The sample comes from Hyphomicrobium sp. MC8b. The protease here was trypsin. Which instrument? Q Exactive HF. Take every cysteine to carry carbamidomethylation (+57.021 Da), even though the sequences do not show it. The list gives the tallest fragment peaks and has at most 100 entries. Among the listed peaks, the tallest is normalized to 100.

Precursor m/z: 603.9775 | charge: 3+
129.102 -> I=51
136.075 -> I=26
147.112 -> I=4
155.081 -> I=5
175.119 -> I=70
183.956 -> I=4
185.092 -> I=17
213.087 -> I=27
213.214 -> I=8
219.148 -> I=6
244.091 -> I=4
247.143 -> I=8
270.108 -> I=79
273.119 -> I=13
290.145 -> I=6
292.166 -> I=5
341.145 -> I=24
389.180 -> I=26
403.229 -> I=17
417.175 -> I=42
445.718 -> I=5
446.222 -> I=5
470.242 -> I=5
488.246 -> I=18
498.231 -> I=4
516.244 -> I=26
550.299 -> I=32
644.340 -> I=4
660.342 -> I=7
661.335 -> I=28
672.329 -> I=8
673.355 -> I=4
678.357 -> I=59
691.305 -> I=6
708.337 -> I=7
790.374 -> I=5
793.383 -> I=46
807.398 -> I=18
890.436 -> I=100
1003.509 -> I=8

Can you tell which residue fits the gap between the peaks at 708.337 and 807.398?
A gap of 99.061 fits valine (V), residue mass 99.068.

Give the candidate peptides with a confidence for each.
YKPGDFVLPDQFIDR
Chance of being right: 98%

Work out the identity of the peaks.
imm(Y) (136.075) | int(PG) (155.081) | y1 (175.119) | int(PD-28) (185.092) | int(PD) (213.087) | int(FV-28) (219.148) | int(DQ) (244.091) | int(FV) (247.143) | int(PGD) (270.108) | y2-17 (273.119) | y2 (290.145) | b2 (292.166) | int(PDQ) (341.145) | y3 (403.229) | int(PGDF) (417.175) | y7^2 (445.718) | y7^2 isotope (446.222) | int(PGDFV) (516.244) | y4 (550.299) | y5-18 (660.342) | y5-17 (661.335) | y5 (678.357) | b6-17 (691.305) | b6 (708.337) | b7-17 (790.374) | y6 (793.383) | b7 (807.398) | y7 (890.436) | y8 (1003.509)

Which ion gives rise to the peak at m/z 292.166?
The peak at m/z 292.166 belongs to b2, i.e. the first 2 residues (YK), charge 1+.

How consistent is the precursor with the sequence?
The calculated m/z comes out at 603.9772, for an error of +0.5 ppm.

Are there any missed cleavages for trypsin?
There are none.